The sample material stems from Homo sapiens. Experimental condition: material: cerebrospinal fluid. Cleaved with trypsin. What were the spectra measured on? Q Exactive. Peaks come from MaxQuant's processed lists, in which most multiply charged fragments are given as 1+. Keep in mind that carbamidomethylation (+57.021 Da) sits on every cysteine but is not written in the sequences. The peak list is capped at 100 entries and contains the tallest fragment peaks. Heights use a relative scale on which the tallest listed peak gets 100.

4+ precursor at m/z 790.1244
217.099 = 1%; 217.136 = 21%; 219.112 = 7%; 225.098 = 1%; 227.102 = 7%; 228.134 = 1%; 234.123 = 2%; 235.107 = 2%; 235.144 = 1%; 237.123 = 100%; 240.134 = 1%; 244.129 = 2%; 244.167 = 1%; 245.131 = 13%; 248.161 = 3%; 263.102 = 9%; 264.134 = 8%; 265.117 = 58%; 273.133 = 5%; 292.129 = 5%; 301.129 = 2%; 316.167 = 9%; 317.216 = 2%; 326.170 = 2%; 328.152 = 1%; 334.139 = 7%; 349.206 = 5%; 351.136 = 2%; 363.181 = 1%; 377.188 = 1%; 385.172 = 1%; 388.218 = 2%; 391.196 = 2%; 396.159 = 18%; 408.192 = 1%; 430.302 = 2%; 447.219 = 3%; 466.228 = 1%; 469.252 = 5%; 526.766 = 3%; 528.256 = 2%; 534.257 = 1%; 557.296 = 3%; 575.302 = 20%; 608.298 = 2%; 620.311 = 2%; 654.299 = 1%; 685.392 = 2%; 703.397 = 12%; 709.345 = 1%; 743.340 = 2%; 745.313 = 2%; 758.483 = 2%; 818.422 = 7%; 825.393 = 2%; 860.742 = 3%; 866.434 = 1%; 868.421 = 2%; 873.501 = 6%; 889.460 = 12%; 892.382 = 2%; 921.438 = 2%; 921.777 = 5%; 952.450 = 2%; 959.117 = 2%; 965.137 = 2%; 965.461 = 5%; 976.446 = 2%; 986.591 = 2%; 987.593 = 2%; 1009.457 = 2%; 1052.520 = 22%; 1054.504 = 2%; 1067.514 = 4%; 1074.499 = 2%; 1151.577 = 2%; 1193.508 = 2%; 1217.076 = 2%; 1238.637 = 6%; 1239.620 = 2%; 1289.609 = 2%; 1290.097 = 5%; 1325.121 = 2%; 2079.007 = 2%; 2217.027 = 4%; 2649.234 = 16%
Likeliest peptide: TYMLAFDVNDEKNWGLSVYADKPETTK, carrying a sodium ion in place of a proton (+21.982 Da) at an undetermined site, probability 0.90
Taxon: Homo sapiens
Peaks accounted for:
ion	m/z
internal ML-CO	217.136
internal AF	219.112
internal PE	227.102
internal YA	235.107
a2+	237.123
internal DK	244.129
internal ML	245.131
y2+	248.161
internal FD	263.102
b2+	265.117
internal NW-CO	273.133
internal NW	301.129
internal MLA	316.167
internal PET	328.152
internal AFD	334.139
y3+	349.206
b3+	396.159
internal YML	408.192
internal LAFD	447.219
y9++	526.766
y5-H2O+	557.296
y5+	575.302
y6-H2O+	685.392
y6+	703.397
b6-H2O+	709.345
y7+	818.422
y8+	889.460
y24+++	921.438
y24+++ isotope	921.777
y25+++	965.137
y9+	1052.520
y10+	1151.577
y11+	1238.637
y22++	1289.609
y23++	1325.121
y19+	2217.027
y23+	2649.234